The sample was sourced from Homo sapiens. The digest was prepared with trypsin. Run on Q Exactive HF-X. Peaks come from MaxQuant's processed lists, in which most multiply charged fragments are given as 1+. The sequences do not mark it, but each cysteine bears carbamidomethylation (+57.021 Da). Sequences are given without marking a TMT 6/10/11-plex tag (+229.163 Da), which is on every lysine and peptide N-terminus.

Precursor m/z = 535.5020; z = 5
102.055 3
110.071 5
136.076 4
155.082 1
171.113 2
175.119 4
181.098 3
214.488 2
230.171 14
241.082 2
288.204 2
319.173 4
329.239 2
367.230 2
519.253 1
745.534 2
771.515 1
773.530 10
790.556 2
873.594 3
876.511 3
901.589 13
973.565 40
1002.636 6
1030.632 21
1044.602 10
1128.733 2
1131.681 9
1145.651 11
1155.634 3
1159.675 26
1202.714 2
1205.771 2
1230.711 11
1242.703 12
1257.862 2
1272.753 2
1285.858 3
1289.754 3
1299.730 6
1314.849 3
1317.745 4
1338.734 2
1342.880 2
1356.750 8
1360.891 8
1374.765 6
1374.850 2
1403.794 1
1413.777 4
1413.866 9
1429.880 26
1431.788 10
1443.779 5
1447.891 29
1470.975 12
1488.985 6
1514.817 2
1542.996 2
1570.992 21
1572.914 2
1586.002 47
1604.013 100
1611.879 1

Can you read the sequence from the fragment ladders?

The neutral mass calculated from the precursor m/z 535.5020 and charge 5+ is 2672.474 Da.

From a start of water plus a proton (19.018), the y ions read from the C-terminal end:
y1 175.119: +156.101 = R
y3 319.173: +144.054 = a gap that fits G + S (order open)
y5 519.253: +200.080 = a gap that fits A + E (order open)
y6 876.511: +357.258 = K(+229.16)
y7 973.565: +97.054 = P
y8 1044.602: +71.037 = A
y9 1145.651: +101.049 = T
y10 1242.703: +97.052 = P
y11 1299.730: +57.027 = G
y12 1356.750: +57.020 = G
y13 1443.779: +87.029 = S
y14 1514.817: +71.038 = A
Difference between MH+ and the last y ion: 1158.66 = a stretch of undetermined residues

Here is the b series, read from the N-terminus and starting from a proton (1.007):
b1 329.239: +328.232 = V with the terminal +229.16
b3 773.530: +444.291 = a gap that fits K(+229.16) + S (order open)
b4 901.589: +128.059 = Q
b5 1030.632: +129.043 = E
b6 1159.675: +129.043 = E
b7 1230.711: +71.036 = A
b8 1317.745: +87.034 = S
b9 1374.765: +57.020 = G
b10 1431.788: +57.023 = G

Reading, N- to C-terminus: V[gap 444.291]QEEASGGPTAPK[gap 200.080][gap 144.054]R (unresolved stretches are given as masses).

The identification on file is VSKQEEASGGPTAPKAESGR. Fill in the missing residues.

444.291 Da is SK(tmt), whose residues add up to 444.290.
200.080 Da is AE, whose residues add up to 200.080.
144.054 Da is SG, whose residues add up to 144.053.
Calculated mass 2672.470 Da; observed 2672.474 Da.

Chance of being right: 0.99
Fragment annotation: imm. E = 102.055; y1 = 175.119; tag ion = 230.171; y3 = 319.173; b1 = 329.239; y5 = 519.253; a3 = 745.534; b3 = 773.530; a4 = 873.594; y6 = 876.511; b4 = 901.589; y7 = 973.565; a5 = 1002.636; b5 = 1030.632; y8 = 1044.602; a6 = 1131.681; y9 = 1145.651; b6 = 1159.675; a7 = 1202.714; b7 = 1230.711; y10 = 1242.703; a8 = 1289.754; y11 = 1299.730; b8 = 1317.745; y12-H2O = 1338.734; y12 = 1356.750; b9 = 1374.765; a10 = 1403.794; b10-H2O = 1413.777; b10 = 1431.788; y13 = 1443.779; y14 = 1514.817; b12-H2O = 1611.879